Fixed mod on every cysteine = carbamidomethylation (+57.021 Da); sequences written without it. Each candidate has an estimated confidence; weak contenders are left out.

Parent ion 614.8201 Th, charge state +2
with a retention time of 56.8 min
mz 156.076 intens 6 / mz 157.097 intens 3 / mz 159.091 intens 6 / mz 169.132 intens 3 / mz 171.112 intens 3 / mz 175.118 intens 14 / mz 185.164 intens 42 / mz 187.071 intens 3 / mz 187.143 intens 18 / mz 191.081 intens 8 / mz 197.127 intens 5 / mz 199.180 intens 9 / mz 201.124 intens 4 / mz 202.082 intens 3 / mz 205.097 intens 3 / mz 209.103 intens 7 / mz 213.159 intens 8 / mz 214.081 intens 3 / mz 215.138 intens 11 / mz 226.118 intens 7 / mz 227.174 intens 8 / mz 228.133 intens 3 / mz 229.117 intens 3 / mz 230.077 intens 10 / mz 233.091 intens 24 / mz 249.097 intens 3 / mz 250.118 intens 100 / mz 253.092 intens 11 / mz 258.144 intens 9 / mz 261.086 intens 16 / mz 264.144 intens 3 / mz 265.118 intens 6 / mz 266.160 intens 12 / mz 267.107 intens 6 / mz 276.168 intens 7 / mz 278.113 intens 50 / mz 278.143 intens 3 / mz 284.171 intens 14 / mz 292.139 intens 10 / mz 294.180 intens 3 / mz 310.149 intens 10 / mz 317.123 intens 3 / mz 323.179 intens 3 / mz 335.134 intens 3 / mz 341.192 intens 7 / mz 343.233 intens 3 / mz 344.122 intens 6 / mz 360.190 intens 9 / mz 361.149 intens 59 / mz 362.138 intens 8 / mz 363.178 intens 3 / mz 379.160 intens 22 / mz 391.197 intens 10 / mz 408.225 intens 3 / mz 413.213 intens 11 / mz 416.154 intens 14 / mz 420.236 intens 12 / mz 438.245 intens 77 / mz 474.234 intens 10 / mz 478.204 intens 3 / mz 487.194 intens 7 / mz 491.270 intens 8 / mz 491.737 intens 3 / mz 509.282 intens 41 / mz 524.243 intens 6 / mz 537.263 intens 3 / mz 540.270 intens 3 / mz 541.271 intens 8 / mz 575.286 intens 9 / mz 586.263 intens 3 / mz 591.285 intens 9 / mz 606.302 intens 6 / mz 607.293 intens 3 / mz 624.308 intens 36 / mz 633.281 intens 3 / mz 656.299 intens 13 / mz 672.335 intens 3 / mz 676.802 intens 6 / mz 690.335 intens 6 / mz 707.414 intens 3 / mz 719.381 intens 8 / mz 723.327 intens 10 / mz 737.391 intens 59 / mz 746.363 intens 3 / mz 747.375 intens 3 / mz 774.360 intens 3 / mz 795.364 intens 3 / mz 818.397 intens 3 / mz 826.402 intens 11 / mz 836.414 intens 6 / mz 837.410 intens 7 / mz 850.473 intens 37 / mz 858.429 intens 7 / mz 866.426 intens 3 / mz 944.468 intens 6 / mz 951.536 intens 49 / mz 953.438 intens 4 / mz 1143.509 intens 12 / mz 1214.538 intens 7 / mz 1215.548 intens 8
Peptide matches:
1. NYTILDAPGHK, high, 99%
Elemental formula: C55H85N15O17
Monoisotopic mass: 1227.6248 Da
Bonds covered: 8 of 10
Precursor neutral mass: 1227.626 Da
Order taken from the database: N1-Y2, H10-K11
Peak assignments: 284.171 [y2], 341.192 [y3], 438.245 [y4], 509.282 [y5], 624.308 [y6], 737.391 [y7], 850.473 [y8], 278.113 [b2], 379.160 [b3], 266.160 [y2-H2O], 420.236 [y4-H2O], 719.381 [y7-H2O], 261.086 [b2-NH3], 361.149 [b3-H2O], 362.138 [b3-NH3], 474.234 [b4-H2O], 774.360 [b7-NH3], 250.118 [a2], 606.302 [prec-NH3++], 187.071 [int(DA)], 187.143 [int(TI-CO)], 197.127 [int(TI-H2O)], 199.180 [int(IL-CO)], 201.124 [int(LD-CO)], 215.138 [int(TI)], 226.118 [int(APG)], 227.174 [int(IL)], 229.117 [int(LD)], 265.118 [int(YT)], 292.139 [int(PGH)], 363.178 [int(APGH)]

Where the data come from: The protease here was trypsin. Tandem mass spectra were obtained on Q Exactive by means of HCD fragmentation.